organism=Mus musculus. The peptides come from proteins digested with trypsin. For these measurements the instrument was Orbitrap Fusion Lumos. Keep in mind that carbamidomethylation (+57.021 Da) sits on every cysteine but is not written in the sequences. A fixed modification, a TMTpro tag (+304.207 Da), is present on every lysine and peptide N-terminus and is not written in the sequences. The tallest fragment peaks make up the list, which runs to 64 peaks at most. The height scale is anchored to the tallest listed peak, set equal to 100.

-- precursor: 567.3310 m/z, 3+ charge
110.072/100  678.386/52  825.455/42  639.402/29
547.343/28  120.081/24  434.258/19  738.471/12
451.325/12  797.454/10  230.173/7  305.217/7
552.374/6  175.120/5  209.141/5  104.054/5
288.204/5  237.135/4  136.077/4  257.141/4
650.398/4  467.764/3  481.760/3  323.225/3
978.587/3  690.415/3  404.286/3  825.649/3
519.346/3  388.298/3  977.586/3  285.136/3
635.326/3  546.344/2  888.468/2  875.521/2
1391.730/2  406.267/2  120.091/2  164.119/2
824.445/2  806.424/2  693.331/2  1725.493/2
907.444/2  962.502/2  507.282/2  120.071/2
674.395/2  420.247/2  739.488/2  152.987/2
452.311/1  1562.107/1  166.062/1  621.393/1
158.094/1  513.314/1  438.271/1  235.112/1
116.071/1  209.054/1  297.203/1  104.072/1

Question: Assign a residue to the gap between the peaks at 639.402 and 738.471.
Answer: With a residue mass of 99.068, valine (V) matches the gap of 99.069.

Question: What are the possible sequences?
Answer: EIMFHVSTK
Posterior probability: 99%

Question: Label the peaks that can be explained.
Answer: immonium M at 104.054, immonium H at 110.072, immonium F at 120.081, int HV-CO at 209.141, int HV at 237.135, int FH-CO at 257.141, int FH at 285.136, intact tag at 305.217, a_1 at 406.267, b_1 at 434.258, y_5²⁺ at 438.271, y_1 at 451.325, b_5²⁺ at 481.760, a_2 at 519.346, b_2 at 547.343, y_2 at 552.374, y_3-H2O at 621.393, y_3 at 639.402, a_3 at 650.398, b_3 at 678.386, y_4 at 738.471, a_4 at 797.454, b_4 at 825.455, y_5 at 875.521, b_5 at 962.502

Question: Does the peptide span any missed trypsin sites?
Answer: None present.

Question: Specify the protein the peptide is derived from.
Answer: Rap1 GTPase-activating protein 1 (Rap1gap, A2ALS5), residues 263 to 271 (other genes whose proteins hold it: 1).

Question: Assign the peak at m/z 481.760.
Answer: It is b_5²⁺ at m/z 481.760: the first 5 residues (EIMFH), charge 2+.